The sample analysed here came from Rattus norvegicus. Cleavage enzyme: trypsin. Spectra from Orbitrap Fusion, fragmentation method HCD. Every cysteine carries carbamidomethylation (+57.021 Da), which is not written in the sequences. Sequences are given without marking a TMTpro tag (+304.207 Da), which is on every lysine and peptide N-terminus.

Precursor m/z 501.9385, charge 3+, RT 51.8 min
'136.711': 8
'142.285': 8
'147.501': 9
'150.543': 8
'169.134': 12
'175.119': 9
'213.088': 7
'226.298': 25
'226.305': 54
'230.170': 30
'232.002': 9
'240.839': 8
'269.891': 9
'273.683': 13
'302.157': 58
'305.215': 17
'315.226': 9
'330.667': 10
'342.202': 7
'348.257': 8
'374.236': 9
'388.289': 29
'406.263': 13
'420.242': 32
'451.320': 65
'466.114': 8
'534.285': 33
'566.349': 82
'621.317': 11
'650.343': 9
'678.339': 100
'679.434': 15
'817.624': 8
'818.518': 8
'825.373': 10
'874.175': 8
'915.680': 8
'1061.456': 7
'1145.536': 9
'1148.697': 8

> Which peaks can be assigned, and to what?
305.215 [intact tag], 420.242 [b1], 451.320 [y1], 534.285 [b2], 566.349 [y2], 621.317 [b3], 650.343 [a4], 678.339 [b4], 679.434 [y3], 825.373 [b5]

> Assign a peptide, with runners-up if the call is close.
{"DNSGM[Oxidation]IDK": "confident"}

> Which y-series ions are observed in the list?
y1, y2 and y3.

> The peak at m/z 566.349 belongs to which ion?
m/z 566.349 is identified as y2, representing the last 2 residues (DK), charge 1+.

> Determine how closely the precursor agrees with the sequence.
The error is +2.7 ppm relative to the theoretical m/z of 501.9371.

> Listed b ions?
b1, b2, b3, b4 and b5.